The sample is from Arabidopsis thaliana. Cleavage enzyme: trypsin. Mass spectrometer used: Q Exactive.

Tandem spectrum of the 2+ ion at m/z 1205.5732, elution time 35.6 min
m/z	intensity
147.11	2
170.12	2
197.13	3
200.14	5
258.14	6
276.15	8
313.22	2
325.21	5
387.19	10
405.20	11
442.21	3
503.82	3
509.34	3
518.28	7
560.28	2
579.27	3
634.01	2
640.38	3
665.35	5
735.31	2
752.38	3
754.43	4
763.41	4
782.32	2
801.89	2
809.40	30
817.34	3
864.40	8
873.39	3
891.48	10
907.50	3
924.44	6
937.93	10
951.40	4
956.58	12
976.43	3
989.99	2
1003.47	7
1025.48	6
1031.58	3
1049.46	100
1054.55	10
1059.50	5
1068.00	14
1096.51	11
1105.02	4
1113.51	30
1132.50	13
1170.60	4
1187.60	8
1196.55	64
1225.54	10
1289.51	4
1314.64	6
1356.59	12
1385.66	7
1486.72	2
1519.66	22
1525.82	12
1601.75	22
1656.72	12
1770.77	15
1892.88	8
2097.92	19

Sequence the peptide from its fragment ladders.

The precursor appears at m/z 1205.5732 with charge 2+; its neutral mass is 2409.132 Da.

The y ions, taken from the C-terminus, build up from water plus a proton (19.018):
y1 147.11: +128.09 = K
y2 276.15: +129.04 = E
y3 405.20: +129.05 = E
y4 518.28: +113.08 = L/I
y5 665.35: +147.07 = F
y6 752.38: +87.03 = S
y7 809.40: +57.02 = G
y8 924.44: +115.04 = D
y9 1025.48: +101.04 = T
y10 1096.51: +71.03 = A
y11 1225.54: +129.03 = E
y12 1356.59: +131.05 = M
y13 1519.66: +163.07 = Y
y14 1656.72: +137.06 = H
y15 1770.77: +114.05 = N
y 2097.92: +327.15 = residues not identified by this step
Difference between MH+ and the last y ion: 312.22 = maybe R + R

From the N-terminus, the b series, with one proton (1.007) as its origin:
b 313.22: +312.21 = maybe R + R
b 509.34: +196.12 = tentatively P + V, order unknown
b 640.38: +131.04 = M
b 754.43: +114.05 = N
b 891.48: +137.05 = H
b 1054.55: +163.07 = Y
b 1314.64: +260.09 = tentatively E + M, order unknown
b 1385.66: +71.02 = A
b 1486.72: +101.06 = T
b 1601.75: +115.03 = D
b 1892.88: +291.13 = tentatively Q + Y, order unknown

Result: [gap 312.21][gap 196.12]MNHYMEATDGSFLEEK, incomplete where a mass is shown. Any L could be I.

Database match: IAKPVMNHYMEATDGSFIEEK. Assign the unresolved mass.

IAK accounts for the 312.21 gap (calc. 312.216).
PV accounts for the 196.12 gap (calc. 196.121).
Its calculated mass is 2409.134 Da, and the precursor gives 2409.132.

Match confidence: confident, 99%
Fragment ions:
147.11,y1
197.13,int. PV
200.14,int. AK
258.14,y2-H2O
276.15,y2
313.22,b3
387.19,y3-H2O
405.20,y3
442.21,int. PVMN
509.34,b5
518.28,y4
579.27,int. PVMNH
640.38,b6
665.35,y5
752.38,y6
754.43,b7
809.40,y7
864.40,b16-H2O^2
873.39,b16^2
891.48,b8
924.44,y8
937.93,b17-H2O^2
951.40,y16^2
1003.47,b18^2
1025.48,y9
1049.46,y18^2
1054.55,b9
1059.50,b19-NH3^2
1068.00,b19^2
1096.51,y10
1105.02,y19-NH3^2
1113.51,y19^2
1132.50,b20^2
1196.55,p-H2O^2
1225.54,y11
1314.64,b11
1356.59,y12
1385.66,b12
1486.72,b13
1519.66,y13
1601.75,b14
1656.72,y14
1770.77,y15
1892.88,b17
2097.92,y18